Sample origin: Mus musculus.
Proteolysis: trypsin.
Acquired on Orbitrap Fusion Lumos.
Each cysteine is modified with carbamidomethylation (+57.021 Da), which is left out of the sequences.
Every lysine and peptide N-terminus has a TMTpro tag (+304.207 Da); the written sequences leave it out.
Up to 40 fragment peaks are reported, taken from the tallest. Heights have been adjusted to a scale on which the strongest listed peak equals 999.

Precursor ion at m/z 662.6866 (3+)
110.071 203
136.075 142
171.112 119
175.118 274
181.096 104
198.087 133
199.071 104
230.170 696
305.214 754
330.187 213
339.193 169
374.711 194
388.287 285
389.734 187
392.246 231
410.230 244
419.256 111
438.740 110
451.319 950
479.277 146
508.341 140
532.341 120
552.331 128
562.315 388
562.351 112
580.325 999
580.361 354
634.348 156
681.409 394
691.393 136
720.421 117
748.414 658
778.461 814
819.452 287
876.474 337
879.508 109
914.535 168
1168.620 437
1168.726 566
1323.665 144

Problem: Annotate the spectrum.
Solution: 580.325 = b3, 451.319 = y1, 778.461 = y4, 305.214 = cleaved tag, 748.414 = b5, 681.409 = y3, 562.315 = b3-H2O, 580.361 = y2, 876.474 = b7, 819.452 = b6, 392.246 = b1, 389.734 = y4²⁺, 479.277 = b2, 552.331 = a3, 720.421 = a5, 562.351 = y2-H2O, 879.508 = y5

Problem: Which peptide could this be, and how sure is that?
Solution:
1) SSTPAAGCATPTEK [99%]

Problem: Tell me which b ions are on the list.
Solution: b1, b2, b3, b5, b6 and b7.

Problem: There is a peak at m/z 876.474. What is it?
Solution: Assignment for m/z 876.474: b7, i.e. the first 7 residues (SSTPAAG), charge 1+.